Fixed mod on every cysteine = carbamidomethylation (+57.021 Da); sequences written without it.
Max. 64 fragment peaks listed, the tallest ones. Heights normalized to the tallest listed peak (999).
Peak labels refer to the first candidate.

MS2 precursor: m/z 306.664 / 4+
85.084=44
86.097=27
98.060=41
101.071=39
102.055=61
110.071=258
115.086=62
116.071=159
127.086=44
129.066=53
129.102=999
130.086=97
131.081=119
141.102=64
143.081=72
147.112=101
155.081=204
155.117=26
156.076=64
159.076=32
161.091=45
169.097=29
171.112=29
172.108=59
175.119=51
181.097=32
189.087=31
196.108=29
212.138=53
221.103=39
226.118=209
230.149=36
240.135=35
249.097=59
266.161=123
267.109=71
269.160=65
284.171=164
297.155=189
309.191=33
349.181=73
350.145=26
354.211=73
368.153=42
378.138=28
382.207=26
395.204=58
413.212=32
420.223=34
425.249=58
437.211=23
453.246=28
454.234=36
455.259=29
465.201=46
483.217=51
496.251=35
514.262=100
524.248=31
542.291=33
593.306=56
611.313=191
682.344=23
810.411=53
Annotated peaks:
imm(E)	102.055
imm(H)	110.071
y1-H2O	129.102
y1-NH3	130.086
y1	147.112
a2	161.091
b2	189.087
int. PGA	226.118
int. AAP	240.135
y2-H2O	266.161
y2	284.171
y5-H2O++	297.155
int. TEH-H2O	350.145
int. KPGA	354.211
int. TEH	368.153
y3-H2O	395.204
y3	413.212
b5-H2O	453.246
y9++	454.234
y4-H2O	496.251
y4	514.262
b6	542.291
y5-H2O	593.306
y5	611.313
y6	682.344
y8	810.411
Possible peptides:
#1 STKPGAAPTEHK, probability 99%
Modifications: none
Elemental formula: C52H86N16O18
Explained intensity: 60%
Bond coverage: 9 of 11
Species: Homo sapiens
Precursor neutral mass: 1222.627 Da

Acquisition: Species: Homo sapiens. Experimental condition: material: cultured cells; fraction: HILIC fraction 14. Digest: trypsin. Fragmentation mode: HCD.